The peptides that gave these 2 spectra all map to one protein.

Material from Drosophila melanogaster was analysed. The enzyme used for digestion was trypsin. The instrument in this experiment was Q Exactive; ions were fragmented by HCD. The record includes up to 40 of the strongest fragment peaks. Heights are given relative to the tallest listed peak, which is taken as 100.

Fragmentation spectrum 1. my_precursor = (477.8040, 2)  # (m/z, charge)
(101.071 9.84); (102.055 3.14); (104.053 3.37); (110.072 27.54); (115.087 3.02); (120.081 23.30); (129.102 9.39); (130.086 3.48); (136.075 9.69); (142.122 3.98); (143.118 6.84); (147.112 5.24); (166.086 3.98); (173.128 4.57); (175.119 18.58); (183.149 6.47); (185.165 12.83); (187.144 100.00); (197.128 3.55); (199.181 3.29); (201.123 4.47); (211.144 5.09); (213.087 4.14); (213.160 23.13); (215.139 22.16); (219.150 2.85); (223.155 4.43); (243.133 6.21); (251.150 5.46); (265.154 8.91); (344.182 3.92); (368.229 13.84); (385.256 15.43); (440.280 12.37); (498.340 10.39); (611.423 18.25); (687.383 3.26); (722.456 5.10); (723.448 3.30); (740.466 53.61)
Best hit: TIELLPLR
Estimated probability: 99%
Runners-up: none found
What each peak is: 102.055 = E immonium, 175.119 = y1, 183.149 = internal LP-CO, 187.144 = a2, 197.128 = b2-H2O, 211.144 = internal LP, 215.139 = b2, 243.133 = internal IE, 344.182 = b3, 368.229 = y3-NH3, 385.256 = y3, 498.340 = y4, 611.423 = y5, 722.456 = y6-H2O, 740.466 = y6

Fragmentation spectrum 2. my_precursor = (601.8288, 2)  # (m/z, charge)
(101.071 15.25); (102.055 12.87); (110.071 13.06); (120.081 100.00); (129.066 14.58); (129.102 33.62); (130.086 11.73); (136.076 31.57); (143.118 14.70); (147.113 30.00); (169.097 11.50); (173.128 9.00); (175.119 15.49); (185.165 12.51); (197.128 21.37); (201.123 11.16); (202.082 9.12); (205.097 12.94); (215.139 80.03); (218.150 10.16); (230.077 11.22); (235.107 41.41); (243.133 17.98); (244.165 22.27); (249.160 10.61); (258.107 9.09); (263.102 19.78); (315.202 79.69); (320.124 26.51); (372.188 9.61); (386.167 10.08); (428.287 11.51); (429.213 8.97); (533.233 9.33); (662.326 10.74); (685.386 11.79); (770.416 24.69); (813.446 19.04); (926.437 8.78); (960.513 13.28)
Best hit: EIFGAQEIPAK
Estimated probability: 90%
Runners-up: none found
What each peak is: 101.071 = Q immonium, 102.055 = a1, 120.081 = F immonium, 129.066 = internal GA, 129.102 = y1-H2O, 130.086 = y1-NH3, 147.113 = y1, 169.097 = internal PA, 201.123 = y2-NH3, 205.097 = internal FG, 215.139 = a2, 218.150 = y2, 243.133 = b2, 258.107 = internal QE, 315.202 = y3, 372.188 = b3-H2O, 386.167 = internal GAQE, 428.287 = y4, 429.213 = b4-H2O, 685.386 = y6, 813.446 = y8, 960.513 = y9

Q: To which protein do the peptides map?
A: Condensin complex subunit 1 (Cap-D2, Q9VAJ1).

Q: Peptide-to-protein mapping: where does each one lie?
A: EIFGAQEIPAK (30-40), TIELLPLR (209-216).

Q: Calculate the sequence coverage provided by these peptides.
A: 19 of the 1380 residues, or 1%.